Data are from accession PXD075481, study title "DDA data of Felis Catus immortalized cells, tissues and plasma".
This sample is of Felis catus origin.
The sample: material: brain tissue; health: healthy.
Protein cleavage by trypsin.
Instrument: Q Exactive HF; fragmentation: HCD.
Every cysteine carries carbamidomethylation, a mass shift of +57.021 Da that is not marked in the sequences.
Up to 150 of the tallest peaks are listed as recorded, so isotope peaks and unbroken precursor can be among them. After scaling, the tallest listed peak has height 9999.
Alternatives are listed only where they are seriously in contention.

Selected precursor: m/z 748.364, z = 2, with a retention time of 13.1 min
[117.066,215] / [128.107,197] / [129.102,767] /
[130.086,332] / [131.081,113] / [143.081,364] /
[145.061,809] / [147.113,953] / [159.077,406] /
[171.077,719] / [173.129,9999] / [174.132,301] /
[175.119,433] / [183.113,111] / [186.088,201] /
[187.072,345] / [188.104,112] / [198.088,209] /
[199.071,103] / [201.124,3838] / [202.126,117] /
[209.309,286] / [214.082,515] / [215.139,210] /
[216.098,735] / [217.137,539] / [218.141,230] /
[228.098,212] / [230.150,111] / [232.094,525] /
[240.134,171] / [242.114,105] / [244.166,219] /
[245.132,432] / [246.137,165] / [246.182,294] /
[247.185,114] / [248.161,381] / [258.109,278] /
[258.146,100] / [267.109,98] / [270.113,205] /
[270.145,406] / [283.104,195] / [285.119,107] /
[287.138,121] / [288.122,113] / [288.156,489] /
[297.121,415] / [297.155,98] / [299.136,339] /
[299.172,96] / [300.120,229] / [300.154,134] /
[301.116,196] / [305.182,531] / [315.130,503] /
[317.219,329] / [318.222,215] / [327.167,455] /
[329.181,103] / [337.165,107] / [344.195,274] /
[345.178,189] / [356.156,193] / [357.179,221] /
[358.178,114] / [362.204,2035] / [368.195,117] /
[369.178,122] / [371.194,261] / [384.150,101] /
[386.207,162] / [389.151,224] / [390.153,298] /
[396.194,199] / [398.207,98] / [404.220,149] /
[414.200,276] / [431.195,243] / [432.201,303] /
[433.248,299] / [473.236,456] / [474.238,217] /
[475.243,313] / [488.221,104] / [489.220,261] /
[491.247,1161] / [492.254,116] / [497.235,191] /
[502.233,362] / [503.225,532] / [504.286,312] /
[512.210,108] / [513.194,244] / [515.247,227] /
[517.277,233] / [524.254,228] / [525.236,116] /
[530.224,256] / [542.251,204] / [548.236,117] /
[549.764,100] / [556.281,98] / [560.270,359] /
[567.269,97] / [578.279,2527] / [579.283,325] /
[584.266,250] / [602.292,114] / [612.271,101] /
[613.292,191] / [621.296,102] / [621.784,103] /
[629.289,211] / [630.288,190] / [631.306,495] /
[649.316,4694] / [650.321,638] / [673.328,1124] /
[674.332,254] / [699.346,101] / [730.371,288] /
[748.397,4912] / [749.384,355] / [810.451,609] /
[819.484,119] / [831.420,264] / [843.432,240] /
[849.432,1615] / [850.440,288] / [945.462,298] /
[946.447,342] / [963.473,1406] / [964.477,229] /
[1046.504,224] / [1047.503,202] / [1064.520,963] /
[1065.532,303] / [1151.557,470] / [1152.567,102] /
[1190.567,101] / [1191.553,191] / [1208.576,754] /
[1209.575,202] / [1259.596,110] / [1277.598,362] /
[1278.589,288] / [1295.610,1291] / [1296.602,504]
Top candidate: SLSGSTNTVASEGGTK
ID confidence: 99%
Close rivals: n/a
Mods: none
Formula: C59H102N18O27
Theoretical neutral mass: 1494.7162 Da
Intensity explained: 66%
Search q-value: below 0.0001
Protein: V-SNARE coiled-coil homology domain-containing protein (STXBP5L, A0ABI7YKX5)
Protein positions: 588-603
Peak assignments:
m/z 173.129: a2
m/z 649.316: y7
m/z 201.124: b2
m/z 578.279: y6
m/z 362.204: y4
m/z 849.432: y9
m/z 963.473: y10
m/z 1295.610: y14
m/z 491.247: y5
m/z 1064.520: y11
m/z 147.113: y1
m/z 145.061: int(SG)
m/z 129.102: y1-H2O
m/z 1208.576: y13
m/z 216.098: int(TN)
m/z 650.321: y7 13C
m/z 305.182: y3
m/z 232.094: int(SGS)
m/z 214.082: int(SGS-H2O)
m/z 1296.602: y14 13C
m/z 631.306: y7-H2O
m/z 288.156: b3
m/z 1151.557: y12
m/z 473.236: y5-H2O
m/z 327.167: b4-H2O
m/z 159.077: int(AS)
m/z 270.145: b3-H2O
m/z 248.161: y2
m/z 1277.598: y14-H2O
m/z 560.270: y6-H2O
m/z 187.072: int(EG)
m/z 946.447: y10-NH3
m/z 130.086: y1-NH3
m/z 579.283: y6 13C
m/z 1065.532: y11 13C
m/z 174.132: a2 13C
m/z 945.462: y10-H2O
m/z 850.440: y9 13C
m/z 730.371: y8-H2O
m/z 414.200: b5-H2O
m/z 344.195: y4-H2O
m/z 831.420: y9-H2O
m/z 964.477: y10 13C
m/z 524.254: y11-NH3^2+
m/z 515.247: b6-H2O
m/z 1046.504: y11-H2O
m/z 474.238: y5-H2O 13C
m/z 117.066: int(SG-CO)
m/z 629.289: b7-H2O
m/z 198.088: int(TN-H2O)
m/z 1047.503: y11-H2O 13C
m/z 1209.575: y13 13C
m/z 1191.553: b13
m/z 345.178: b4
m/z 240.134: int(LSG-H2O)
m/z 386.207: int(NTVA)
m/z 202.126: b2 13C
m/z 492.254: y5 13C
m/z 131.081: int(AS-CO)
m/z 288.122: int(ASE)
m/z 188.104: int(TN-CO)
m/z 230.150: y2-H2O
m/z 183.113: b2-H2O
m/z 1152.567: y12 13C
m/z 1190.567: y13-H2O
m/z 258.146: int(LSG)